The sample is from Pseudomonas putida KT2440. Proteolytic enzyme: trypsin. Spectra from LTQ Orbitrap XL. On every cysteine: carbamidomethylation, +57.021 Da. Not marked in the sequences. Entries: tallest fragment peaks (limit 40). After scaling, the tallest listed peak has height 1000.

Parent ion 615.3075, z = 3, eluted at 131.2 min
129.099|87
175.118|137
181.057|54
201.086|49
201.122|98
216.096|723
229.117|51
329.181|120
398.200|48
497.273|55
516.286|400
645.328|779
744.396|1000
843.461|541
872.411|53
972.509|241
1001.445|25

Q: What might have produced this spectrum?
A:
1. SQISVGDNAEVVENNLR, high

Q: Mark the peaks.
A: 175.118 -> y(1) | 201.086 -> internal AE | 201.122 -> internal IS | 216.096 -> b(2) | 229.117 -> internal EV | 329.181 -> b(3) | 398.200 -> b(4)-H2O | 497.273 -> b(5)-H2O | 516.286 -> y(4) | 645.328 -> y(5) | 744.396 -> y(6) | 843.461 -> y(7) | 872.411 -> b(9) | 972.509 -> y(8) | 1001.445 -> b(10)

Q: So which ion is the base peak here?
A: m/z 744.396, ion y(6), the last 6 residues (VENNLR), charge 1+.

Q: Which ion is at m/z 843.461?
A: mz=843.461; ion=y(7); description=the last 7 residues (VVENNLR), charge 1+

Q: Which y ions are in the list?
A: y1, y4, y5, y6, y7 and y8.

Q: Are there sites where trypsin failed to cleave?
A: Zero.